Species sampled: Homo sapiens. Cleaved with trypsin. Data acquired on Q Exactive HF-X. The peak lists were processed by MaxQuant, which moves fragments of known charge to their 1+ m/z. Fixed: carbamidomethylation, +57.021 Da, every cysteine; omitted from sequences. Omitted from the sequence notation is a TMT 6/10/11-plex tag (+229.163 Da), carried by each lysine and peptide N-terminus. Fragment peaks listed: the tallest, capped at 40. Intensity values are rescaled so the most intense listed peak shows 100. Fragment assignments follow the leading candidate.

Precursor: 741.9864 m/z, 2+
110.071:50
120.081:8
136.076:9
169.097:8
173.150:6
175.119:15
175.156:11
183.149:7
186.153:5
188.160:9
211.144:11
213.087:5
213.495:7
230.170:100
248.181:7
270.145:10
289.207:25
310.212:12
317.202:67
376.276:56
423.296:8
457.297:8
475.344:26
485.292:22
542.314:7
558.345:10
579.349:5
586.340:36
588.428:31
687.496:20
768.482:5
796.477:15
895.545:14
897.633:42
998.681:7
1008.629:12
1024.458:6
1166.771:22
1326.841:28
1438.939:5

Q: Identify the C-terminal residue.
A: Lysine, K.

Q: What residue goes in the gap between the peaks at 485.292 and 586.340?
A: The difference is 101.048, which corresponds to threonine (T), residue mass 101.048.

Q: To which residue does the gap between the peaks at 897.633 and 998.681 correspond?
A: The observed gap, 101.048, agrees with the residue mass of threonine (T), 101.048.

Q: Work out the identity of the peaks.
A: 376.276 = y1 | 475.344 = y2 | 588.428 = y3 | 687.496 = y4 | 897.633 = y6 | 998.681 = y7 | 1166.771 = y9 | 317.202 = b1 | 485.292 = b3 | 586.340 = b4 | 796.477 = b6 | 895.545 = b7 | 1008.629 = b8 | 289.207 = a1 | 457.297 = a3 | 558.345 = a4 | 768.482 = a6 | 169.097 = internal PA | 183.149 = internal PI-CO | 211.144 = internal PI | 270.145 = internal PAT | 310.212 = internal PIV | 423.296 = internal PIVL | 579.349 = internal PATPIV | 230.170 = cleaved tag

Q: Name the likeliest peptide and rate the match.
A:
1. SPATPIVLVK 0.99